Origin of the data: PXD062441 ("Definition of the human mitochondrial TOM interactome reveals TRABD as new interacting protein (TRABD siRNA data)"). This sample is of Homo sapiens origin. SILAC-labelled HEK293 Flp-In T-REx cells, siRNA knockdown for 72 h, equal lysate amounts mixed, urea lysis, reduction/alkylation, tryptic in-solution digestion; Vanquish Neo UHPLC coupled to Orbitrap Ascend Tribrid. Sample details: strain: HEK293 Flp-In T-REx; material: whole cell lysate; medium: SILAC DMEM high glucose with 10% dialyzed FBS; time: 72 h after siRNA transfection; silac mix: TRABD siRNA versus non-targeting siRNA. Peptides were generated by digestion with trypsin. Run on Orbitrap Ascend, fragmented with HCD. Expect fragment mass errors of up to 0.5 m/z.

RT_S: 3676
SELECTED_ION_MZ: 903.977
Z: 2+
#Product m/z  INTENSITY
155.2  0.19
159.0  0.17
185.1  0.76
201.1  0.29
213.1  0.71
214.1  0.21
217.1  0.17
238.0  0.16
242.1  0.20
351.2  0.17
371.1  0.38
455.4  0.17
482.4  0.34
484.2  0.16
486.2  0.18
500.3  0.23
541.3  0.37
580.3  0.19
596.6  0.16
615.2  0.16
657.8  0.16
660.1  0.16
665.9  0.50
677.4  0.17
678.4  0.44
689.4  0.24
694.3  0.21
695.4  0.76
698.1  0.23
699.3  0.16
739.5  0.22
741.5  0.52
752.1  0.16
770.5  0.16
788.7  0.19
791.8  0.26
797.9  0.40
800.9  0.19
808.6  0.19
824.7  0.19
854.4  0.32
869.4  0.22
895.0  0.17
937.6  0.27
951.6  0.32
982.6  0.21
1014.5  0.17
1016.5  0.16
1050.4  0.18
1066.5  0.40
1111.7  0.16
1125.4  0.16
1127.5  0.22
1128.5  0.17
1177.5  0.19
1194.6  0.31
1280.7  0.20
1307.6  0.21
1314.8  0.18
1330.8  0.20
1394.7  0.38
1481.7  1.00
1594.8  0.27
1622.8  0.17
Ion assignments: 155.2 (y1), 185.1 (a2), 213.1 (b2), 242.1 (y2), 371.1 (y3), 482.4 (b5-H2O), 484.2 (y4), 500.3 (b5), 541.3 (y5), 678.4 (y6), 698.1 (y12 2+), 741.5 (b7), 797.9 (y14 2+), 854.4 (y15 2+), 895.0 (precursor-H2O 2+), 951.6 (y8), 1016.5 (b9), 1066.5 (y9), 1177.5 (y10-NH3), 1194.6 (y10), 1307.6 (y11), 1394.7 (y12), 1481.7 (y13), 1594.8 (y14)
Call: VLISSLQDC[Carbamidomethyl]LHGIESK[Label:13C(6)15N(2)] 0.99
Calculated monoisotopic mass: 1805.9437 Da; Bonds covered: 15 of 15; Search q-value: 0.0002; Species: Homo sapiens; Residues the ladder does not order: none